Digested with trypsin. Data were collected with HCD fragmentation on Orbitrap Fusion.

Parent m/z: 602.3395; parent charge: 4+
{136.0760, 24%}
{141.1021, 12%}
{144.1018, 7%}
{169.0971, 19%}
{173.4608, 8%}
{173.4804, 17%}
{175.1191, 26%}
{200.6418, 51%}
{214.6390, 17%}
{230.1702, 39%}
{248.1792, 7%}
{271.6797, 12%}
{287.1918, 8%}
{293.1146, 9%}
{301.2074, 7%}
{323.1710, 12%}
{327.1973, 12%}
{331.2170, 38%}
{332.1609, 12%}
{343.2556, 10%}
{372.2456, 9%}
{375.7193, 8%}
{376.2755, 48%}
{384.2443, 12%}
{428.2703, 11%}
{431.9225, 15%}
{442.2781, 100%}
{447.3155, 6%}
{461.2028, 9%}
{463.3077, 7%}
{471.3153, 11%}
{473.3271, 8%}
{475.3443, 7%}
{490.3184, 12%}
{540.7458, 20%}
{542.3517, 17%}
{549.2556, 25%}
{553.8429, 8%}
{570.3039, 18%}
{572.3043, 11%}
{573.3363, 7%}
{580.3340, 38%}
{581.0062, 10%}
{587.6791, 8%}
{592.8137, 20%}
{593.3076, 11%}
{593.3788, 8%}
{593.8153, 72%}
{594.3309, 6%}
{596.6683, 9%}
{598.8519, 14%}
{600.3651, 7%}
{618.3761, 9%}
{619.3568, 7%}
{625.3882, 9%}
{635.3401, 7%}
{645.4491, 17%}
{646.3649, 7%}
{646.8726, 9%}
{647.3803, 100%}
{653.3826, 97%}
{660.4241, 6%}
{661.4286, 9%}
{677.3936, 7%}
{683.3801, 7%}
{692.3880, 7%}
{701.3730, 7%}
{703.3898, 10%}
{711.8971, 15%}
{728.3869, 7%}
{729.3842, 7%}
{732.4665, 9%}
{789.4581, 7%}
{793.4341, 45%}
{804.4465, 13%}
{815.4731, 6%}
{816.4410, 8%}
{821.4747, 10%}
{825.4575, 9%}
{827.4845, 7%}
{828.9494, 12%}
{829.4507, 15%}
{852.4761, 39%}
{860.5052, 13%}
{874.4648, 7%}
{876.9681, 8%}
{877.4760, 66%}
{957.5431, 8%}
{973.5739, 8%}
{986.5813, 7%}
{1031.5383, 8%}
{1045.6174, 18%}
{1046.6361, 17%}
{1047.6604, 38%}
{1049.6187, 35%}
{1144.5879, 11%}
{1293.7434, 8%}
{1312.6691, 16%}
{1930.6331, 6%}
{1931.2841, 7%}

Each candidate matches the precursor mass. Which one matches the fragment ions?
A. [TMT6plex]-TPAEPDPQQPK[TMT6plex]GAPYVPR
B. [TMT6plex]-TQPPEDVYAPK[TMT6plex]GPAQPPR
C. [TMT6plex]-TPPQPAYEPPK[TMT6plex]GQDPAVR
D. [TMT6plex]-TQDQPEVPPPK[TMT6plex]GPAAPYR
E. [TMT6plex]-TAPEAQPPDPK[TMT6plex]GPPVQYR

(C)
Matches among the b and y ions: 3 for A, 4 for B, 15 for C, 3 for D and 3 for E.

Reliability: fairly confident
Annotation:
136.0760 Y immonium
175.1191 y(1)
230.1702 tag ion
323.1710 int(PPQ)
331.2170 b(1)
332.1609 int(PAY)
428.2703 b(2)
431.9225 y(10)+++
442.2781 y(4)
461.2028 int(PAYE)
598.8519 y(9)++
625.3882 a(4)
647.3803 y(10)++
653.3826 b(4)
703.3898 y(11)-NH3++
711.8971 y(11)++
793.4341 y(12)++
804.4465 b(6)-NH3
821.4747 b(6)
828.9494 y(13)++
829.4507 y(13)++ isotope
852.4761 b(12)-H2O++
877.4760 y(14)++
1031.5383 b(15)++
1293.7434 y(10)